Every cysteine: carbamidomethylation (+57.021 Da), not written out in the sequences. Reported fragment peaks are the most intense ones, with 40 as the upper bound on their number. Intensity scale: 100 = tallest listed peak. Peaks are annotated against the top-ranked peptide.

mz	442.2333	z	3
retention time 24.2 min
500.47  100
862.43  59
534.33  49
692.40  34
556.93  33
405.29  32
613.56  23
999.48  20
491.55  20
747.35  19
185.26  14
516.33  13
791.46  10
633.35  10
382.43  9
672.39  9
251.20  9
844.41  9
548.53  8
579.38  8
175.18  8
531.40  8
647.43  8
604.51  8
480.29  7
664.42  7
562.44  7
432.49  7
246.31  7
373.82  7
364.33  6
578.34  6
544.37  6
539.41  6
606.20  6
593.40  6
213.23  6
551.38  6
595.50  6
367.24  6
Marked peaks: 175.18 is y_1, 405.29 is y_3, 534.33 is y_4, 633.35 is y_5, 747.35 is y_6, 862.43 is y_7, 999.48 is y_8, 500.47 is y_8²⁺, 556.93 is y_9²⁺, 613.56 is y_10²⁺, 213.23 is b_2, 578.34 is b_5, 692.40 is b_6, 791.46 is b_7, 516.33 is y_4-H2O, 844.41 is y_7-H2O, 604.51 is y_10-H2O²⁺, 185.26 is a_2
Proposed sequence: VLIHDNVETER, very strong
Chemical formula: C56H93N17O20; Calculated mass: 1323.6783 Da; Mass error: -0.2 ppm; Explained intensity: 73%; Bond coverage: 9 of 10; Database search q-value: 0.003; Precursor neutral mass: 1323.678 Da

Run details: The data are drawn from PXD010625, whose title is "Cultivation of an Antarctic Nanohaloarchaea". Sample conditions: run type: fraction series; organism: Candidatus Nanohaloarchaeum antarcticus with Halorubrum lacusprofundi (enrichment co-culture); material: cells (whole cell protein extract); extract: SDS-PAGE gel slice, in-gel trypsin digest; fraction: gel slice below 52 kDa. Cleaved with trypsin. Tandem mass spectra were obtained on Orbitrap Fusion Lumos. Fragment tolerance: 0.5 m/z.